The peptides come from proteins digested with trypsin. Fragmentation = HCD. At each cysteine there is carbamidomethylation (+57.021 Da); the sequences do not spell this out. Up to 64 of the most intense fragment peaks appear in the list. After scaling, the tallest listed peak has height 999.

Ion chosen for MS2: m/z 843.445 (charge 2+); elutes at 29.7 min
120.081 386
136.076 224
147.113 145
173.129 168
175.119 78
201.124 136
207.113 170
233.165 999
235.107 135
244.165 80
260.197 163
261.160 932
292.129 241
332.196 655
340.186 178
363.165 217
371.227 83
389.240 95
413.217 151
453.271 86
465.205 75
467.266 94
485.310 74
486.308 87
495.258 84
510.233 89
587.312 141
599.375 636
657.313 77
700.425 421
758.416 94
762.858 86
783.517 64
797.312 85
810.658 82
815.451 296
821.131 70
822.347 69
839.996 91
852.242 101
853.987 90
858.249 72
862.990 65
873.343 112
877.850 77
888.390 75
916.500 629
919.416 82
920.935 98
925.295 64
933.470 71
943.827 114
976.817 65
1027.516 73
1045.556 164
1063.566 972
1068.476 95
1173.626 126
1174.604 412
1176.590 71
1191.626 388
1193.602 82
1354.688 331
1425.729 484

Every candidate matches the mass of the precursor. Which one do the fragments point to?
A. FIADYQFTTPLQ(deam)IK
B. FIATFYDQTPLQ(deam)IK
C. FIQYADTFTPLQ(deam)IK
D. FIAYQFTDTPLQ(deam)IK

D. Matched fragment ions of the b and y series: 9 for A, 9 for B, 8 for C and 14 for D.

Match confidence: 99%
Annotated peaks:
ion	m/z
y1	147.113
y2	260.197
y3	389.240
y5	599.375
y6	700.425
y7	815.451
y8	916.500
y9	1063.566
y10	1191.626
y11	1354.688
y12	1425.729
b2	261.160
b3	332.196
b4	495.258
y3-H2O	371.227
y9-H2O	1045.556
y10-NH3	1174.604
y10-H2O^2	587.312
a2	233.165
a4	467.266
int(AY-CO)	207.113
int(AY)	235.107
int(YQ)	292.129
int(PLQ(deam))	340.186
int(AYQ)	363.165
int(PLQ(deam)I)	453.271
int(AYQF)	510.233
imm. F	120.081
imm. Y	136.076